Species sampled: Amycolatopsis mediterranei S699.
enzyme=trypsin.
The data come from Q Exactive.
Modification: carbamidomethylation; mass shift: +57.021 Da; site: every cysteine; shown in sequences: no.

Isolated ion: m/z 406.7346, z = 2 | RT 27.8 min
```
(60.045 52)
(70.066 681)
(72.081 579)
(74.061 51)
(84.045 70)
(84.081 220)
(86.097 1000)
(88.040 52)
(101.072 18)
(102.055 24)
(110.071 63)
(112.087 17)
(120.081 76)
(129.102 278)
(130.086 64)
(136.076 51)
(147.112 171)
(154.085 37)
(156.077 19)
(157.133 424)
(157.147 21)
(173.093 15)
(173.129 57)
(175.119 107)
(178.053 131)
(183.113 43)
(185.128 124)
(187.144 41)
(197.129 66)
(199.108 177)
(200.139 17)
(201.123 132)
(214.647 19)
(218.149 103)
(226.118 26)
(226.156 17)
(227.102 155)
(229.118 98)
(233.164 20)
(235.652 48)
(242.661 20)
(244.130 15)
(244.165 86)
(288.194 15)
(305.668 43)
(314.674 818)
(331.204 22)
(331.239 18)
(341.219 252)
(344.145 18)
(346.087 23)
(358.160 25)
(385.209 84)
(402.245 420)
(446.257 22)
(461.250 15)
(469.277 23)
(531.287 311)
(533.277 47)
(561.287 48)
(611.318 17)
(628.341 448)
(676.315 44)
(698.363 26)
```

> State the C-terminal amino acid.
Arginine, symbol R.

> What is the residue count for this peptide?
8 residues long.

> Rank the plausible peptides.
ALPEAGVR
Assignment confidence: 99%
Competing matches: none

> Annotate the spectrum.
70.066: imm. P, 72.081: imm. V, 84.045: imm. E-18, 86.097: imm. L/I, 102.055: imm. E, 112.087: imm. R-17, 157.133: a2, 175.119: y1, 185.128: b2, 199.108: internal PE-28, 227.102: internal PE, 305.668: y6-18^2+, 314.674: y6^2+, 402.245: y4, 531.287: y5, 611.318: y6-17, 628.341: y6